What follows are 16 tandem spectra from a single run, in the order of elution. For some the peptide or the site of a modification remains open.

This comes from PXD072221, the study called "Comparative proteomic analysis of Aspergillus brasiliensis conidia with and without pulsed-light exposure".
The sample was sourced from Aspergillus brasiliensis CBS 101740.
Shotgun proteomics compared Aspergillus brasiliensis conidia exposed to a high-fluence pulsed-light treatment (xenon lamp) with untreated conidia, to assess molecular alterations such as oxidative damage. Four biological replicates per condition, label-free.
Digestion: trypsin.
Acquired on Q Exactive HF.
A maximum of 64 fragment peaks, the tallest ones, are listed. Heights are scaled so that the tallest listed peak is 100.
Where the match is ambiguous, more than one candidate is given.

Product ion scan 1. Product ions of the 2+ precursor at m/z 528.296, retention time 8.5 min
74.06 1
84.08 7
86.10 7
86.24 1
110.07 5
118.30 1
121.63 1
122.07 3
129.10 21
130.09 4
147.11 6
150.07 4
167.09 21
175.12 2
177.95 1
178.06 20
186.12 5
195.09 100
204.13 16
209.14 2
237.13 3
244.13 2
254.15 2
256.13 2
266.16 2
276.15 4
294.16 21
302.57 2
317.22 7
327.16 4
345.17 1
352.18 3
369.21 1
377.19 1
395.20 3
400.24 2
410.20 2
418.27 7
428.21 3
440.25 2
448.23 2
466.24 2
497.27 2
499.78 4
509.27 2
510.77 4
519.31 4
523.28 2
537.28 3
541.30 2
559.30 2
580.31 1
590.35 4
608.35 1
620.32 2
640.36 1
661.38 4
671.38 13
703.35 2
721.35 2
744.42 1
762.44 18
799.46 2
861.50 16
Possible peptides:
#1 GHVTAATTLGK: 99%
Modifications: none | Formula: C45H78N14O15 | Measured neutral mass: 1054.577 Da
Annotated peaks:
195.09,b2
129.10,y1-H2O
294.16,b3
167.09,a2
762.44,y8
204.13,y2
861.50,y9
317.22,y3
84.08,imm K-NH3
86.10,imm L/I
418.27,y4
147.11,y1
186.12,y2-H2O
110.07,imm H
590.35,y6
661.38,y7
130.09,y1-NH3
276.15,b3-H2O
499.78,y10(2+)
537.28,b6
237.13,HV internal
395.20,b4
466.24,b5
266.16,a3
448.23,b5-H2O
721.35,b8-H2O
620.32,b7-H2O
209.14,HV-CO internal
244.13,TAA internal
744.42,y8-H2O
377.19,b4-H2O
74.06,imm T
345.17,TAAT internal

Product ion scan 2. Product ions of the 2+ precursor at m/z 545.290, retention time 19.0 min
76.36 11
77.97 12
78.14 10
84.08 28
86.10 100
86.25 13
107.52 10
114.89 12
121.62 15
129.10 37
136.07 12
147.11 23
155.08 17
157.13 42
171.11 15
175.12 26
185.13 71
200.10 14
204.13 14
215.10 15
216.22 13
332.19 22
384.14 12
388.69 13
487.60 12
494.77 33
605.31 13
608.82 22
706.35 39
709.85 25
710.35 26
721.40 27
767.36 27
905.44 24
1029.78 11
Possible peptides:
#1 LAAQTC[Carbamidomethyl]LGAGK: 99%
Modifications: carbamidomethylation on C6 | Formula: C45H80N14O15S | Measured neutral mass: 1088.565 Da
Annotated peaks:
86.10,imm L/I
185.13,b2
157.13,a2
706.35,y7
129.10,y1-H2O
84.08,imm K-NH3
905.44,y9
147.11,y1
332.19,y4
171.11,LG internal
204.13,y2
200.10,AQ internal
605.31,y6

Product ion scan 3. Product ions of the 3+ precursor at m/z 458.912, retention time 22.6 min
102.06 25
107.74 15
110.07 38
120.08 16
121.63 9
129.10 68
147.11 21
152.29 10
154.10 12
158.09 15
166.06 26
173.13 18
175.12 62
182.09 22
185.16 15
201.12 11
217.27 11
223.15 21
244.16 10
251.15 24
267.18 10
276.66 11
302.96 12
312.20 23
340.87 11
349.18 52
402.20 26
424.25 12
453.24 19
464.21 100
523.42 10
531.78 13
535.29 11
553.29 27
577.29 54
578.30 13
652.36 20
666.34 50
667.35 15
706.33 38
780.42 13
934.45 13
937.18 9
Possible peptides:
#1 QALKEVELDSSR: 99%
Modifications: none | Formula: C57H99N17O22 | Measured neutral mass: 1373.714 Da
Annotated peaks:
464.21,y4
175.12,y1
577.29,y5
349.18,y3
706.33,y6
553.29,b5-NH3
102.06,imm E
182.09,b2-H2O
652.36,b6-NH3
453.24,p-NH3(3+)
158.09,y1-NH3
780.42,b7-H2O
934.45,y8
531.78,y9(2+)
424.25,b4-NH3
276.66,b5-H2O(2+)

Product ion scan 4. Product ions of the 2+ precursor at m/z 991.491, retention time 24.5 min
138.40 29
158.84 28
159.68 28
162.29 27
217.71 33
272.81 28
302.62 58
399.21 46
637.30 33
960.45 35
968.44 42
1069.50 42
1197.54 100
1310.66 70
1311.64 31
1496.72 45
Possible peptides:
#1 KIDEWLQTTTETHHSR: 90%
Modifications: none | Formula: C85H132N26O29 | Measured neutral mass: 1980.967 Da
Annotated peaks:
1197.54,y10
1310.66,y11
399.21,y3
1496.72,y12
968.44,y8
1069.50,y9
637.30,y5

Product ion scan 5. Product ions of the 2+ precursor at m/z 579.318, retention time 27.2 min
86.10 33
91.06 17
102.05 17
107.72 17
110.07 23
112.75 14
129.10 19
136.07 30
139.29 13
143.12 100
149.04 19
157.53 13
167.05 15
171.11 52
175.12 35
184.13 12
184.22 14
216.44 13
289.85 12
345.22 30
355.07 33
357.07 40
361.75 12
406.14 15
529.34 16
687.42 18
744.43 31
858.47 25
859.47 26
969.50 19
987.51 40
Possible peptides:
#1 AVENGGTAIGIR: 99%
Modifications: none | Formula: C48H84N16O17 | Measured neutral mass: 1156.621 Da
Annotated peaks:
143.12,a2
171.11,b2
987.51,y10
175.12,y1
86.10,imm L/I
744.43,y8
345.22,y3
859.47,y9 isotope
858.47,y9
969.50,y10-H2O
687.42,y7
102.05,imm E
529.34,y5

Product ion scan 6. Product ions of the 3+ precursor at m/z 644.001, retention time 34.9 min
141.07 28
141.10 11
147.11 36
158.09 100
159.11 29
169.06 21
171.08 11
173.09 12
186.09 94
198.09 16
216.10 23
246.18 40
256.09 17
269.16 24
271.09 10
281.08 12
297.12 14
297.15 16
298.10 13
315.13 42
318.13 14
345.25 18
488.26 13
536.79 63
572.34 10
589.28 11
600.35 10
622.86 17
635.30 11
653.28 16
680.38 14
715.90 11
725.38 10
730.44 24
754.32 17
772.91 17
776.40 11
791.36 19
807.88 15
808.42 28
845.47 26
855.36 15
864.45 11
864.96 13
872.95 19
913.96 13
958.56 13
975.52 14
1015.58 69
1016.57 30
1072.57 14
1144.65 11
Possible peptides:
#1 NAEANADTKGLDTGNLVVK: 99%
Modifications: none | Formula: C80H136N24O31 | Measured neutral mass: 1928.981 Da
Annotated peaks:
158.09,a2
186.09,b2
1015.58,y10
315.13,b3
246.18,y2
147.11,y1
808.42,y16(2+)
845.47,y8
730.44,y7
169.06,b2-NH3
872.95,y17(2+)
345.25,y3
622.86,y12(2+)
772.91,y15(2+)
680.38,y13(2+)
297.12,b3-H2O
298.10,b3-NH3
958.56,y9
715.90,y14(2+)
864.45,y17-NH3(2+)
572.34,y11(2+)

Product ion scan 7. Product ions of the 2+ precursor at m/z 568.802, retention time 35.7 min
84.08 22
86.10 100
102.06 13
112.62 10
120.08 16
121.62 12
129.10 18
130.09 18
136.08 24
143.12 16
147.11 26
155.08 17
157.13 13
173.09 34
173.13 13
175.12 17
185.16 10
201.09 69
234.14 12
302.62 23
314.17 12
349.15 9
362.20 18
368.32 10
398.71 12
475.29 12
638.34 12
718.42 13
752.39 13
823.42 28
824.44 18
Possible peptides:
#1 AEIANYINTK: 99%
Modifications: none | Formula: C50H81N13O17 | Measured neutral mass: 1135.589 Da
Annotated peaks:
86.10,imm L/I
201.09,b2
173.09,a2
823.42,y7
147.11,y1
136.08,imm Y
84.08,imm K-NH3
362.20,y3
129.10,y1-H2O
130.09,y1-NH3
102.06,imm E
752.39,y6
638.34,y5
475.29,y4
314.17,b3
349.15,ANY internal

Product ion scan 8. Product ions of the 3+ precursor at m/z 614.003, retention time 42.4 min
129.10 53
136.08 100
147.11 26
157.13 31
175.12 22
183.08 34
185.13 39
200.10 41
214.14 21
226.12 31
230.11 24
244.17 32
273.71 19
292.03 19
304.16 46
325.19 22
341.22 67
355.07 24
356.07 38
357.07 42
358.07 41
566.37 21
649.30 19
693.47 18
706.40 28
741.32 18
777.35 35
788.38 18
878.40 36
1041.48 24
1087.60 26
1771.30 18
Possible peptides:
#1 AQTQPQVSSFSLPKPPK: 90%
Modifications: none | Formula: C83H134N22O25 | Measured neutral mass: 1838.987 Da
Annotated peaks:
341.22,y3
129.10,y1-H2O
200.10,b2
183.08,b2-NH3
244.17,y2
706.40,y13(2+)
147.11,y1
1087.60,y10
325.19,PQV internal
566.37,y5

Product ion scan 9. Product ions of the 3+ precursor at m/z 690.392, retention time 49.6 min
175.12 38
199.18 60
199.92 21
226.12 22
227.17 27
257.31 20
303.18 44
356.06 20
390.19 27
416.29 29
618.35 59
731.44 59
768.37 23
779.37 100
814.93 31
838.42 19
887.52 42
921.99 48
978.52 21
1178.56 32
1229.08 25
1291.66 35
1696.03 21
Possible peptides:
#1 IITITHVDTSTGVLSDIKR: 90%
Modifications: none | Formula: C90H157N25O30 | Measured neutral mass: 2068.154 Da
Annotated peaks:
199.18,a2
731.44,y6
618.35,y5
921.99,y17(2+)
887.52,y8
175.12,y1
1291.66,y12
814.93,y15(2+)
416.29,y3
227.17,b2

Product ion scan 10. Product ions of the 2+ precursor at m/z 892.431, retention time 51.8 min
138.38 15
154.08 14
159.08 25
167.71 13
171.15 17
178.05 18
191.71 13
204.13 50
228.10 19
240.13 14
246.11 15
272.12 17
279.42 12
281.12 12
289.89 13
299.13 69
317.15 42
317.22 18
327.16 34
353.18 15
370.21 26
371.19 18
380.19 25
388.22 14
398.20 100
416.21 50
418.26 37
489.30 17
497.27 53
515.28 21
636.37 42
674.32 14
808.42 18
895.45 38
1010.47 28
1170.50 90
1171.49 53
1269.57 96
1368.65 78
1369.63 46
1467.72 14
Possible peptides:
#1 ASGTVVVC[Carbamidomethyl]DSGDFATIGK: 99%
Modifications: carbamidomethylation on C8 | Formula: C75H122N20O28S | Measured neutral mass: 1782.847 Da
Annotated peaks:
398.20,b5-H2O
1269.57,y12
1170.50,y11
1368.65,y13
299.13,b4-H2O
497.27,b6-H2O
204.13,y2
416.21,b5
636.37,y6
317.15,b4
895.45,y9
418.26,y4
1010.47,y10
159.08,b2
515.28,b6
228.10,SGT-H2O internal
808.42,y8
317.22,y3
489.30,y5
246.11,SGT internal
1467.72,y14
388.22,a5

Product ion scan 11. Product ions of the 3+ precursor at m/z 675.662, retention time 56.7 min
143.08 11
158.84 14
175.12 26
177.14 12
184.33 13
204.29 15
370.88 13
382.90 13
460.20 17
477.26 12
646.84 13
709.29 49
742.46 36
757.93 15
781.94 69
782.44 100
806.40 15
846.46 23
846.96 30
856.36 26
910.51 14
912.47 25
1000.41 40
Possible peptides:
#1 KIDVDVGNALGSFGSTC[Carbamidomethyl]ER: 90%
Modifications: carbamidomethylation on C17 | Formula: C84H137N25O31S | Measured neutral mass: 2023.964 Da
Annotated peaks:
709.29,y6
1000.41,y9
175.12,y1
856.36,y7
912.47,b9

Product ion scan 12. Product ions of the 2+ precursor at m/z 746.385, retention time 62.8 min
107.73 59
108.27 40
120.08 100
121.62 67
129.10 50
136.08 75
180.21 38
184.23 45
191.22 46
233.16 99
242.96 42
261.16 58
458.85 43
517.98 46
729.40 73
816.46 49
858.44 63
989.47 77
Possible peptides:
#1 IFELMEQGQIAGR: 90%
Modifications: none | Formula: C65H106N18O20S | Measured neutral mass: 1490.755 Da
Annotated peaks:
120.08,imm F
233.16,a2
989.47,y9
729.40,y7
858.44,y8
261.16,b2

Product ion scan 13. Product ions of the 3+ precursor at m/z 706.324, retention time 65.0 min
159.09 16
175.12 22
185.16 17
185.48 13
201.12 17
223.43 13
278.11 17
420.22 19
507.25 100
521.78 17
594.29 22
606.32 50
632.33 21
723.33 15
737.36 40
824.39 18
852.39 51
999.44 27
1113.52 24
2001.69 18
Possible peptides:
#1 QPDTANLTYNFDMVSTSGR: 90%
Modifications: none | Formula: C89H137N25O33S | Measured neutral mass: 2115.950 Da
Annotated peaks:
507.25,y5
852.39,y8
606.32,y6
737.36,y7
999.44,y9
175.12,y1
420.22,y4
278.11,YN internal
723.33,b7-NH3

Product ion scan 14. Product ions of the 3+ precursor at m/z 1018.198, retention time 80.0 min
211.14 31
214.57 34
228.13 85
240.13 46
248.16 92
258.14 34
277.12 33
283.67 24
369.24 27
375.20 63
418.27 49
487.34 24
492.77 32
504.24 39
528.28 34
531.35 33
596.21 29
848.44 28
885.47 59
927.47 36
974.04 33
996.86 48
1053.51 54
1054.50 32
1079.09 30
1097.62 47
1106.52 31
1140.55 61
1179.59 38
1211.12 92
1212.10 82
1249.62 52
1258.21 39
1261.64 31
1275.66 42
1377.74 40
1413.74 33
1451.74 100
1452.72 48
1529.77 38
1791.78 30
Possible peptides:
#1 NLFEKPIEIDSIFEKDEM[Oxidation]IDVIAVTK: 90%
Modifications: oxidation on M18 | Formula: C138H222N30O45S | Measured neutral mass: 3051.572 Da
Annotated peaks:
248.16,y2
1211.12,y21(2+)
228.13,b2
1212.10,b20(2+)
375.20,b3
1249.62,y11
418.27,y4
996.86,p-CH4SO(3+)
1377.74,y12
504.24,b4
1529.77,b13-NH3
927.47,y16(2+)
531.35,y5
1261.64,b21(2+)

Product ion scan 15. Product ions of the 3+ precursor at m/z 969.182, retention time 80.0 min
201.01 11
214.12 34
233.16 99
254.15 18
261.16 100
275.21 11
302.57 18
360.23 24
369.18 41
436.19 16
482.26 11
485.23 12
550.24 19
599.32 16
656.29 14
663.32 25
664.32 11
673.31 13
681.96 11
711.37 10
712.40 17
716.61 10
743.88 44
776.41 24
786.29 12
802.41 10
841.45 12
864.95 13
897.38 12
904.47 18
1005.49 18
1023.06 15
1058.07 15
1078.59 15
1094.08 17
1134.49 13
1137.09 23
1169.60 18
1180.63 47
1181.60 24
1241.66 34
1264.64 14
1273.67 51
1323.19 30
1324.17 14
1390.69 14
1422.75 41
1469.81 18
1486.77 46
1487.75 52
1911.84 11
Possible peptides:
#1 FIVWSSAAFEALDKVYGTTTTASALKK: 90%
Modifications: none | Formula: C135H209N31O40 | Measured neutral mass: 2904.524 Da
Annotated peaks:
261.16,b2
233.16,a2
1273.67,y24(2+)
1180.63,y23(2+)
1241.66,y12
1323.19,y25(2+)
360.23,b3
1137.09,y22(2+)
1078.59,y11
1058.07,y20(2+)
1264.64,y24-H2O(2+)
275.21,y2

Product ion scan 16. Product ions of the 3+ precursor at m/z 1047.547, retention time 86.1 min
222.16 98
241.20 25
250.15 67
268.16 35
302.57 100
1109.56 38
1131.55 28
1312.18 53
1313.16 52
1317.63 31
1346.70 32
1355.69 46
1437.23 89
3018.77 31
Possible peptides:
#1 [Acetyl]-PKYSPIVQELRDELLWEVDDLDQAVK: 60%
Measured neutral mass: 3139.619 Da
Annotated peaks:
1437.23,y24(2+)
250.15,b2-H2O
1312.18,y22(2+)
1355.69,y23(2+)
268.16,b2
1346.70,y23-H2O(2+)
1317.63,y11
1131.55,y10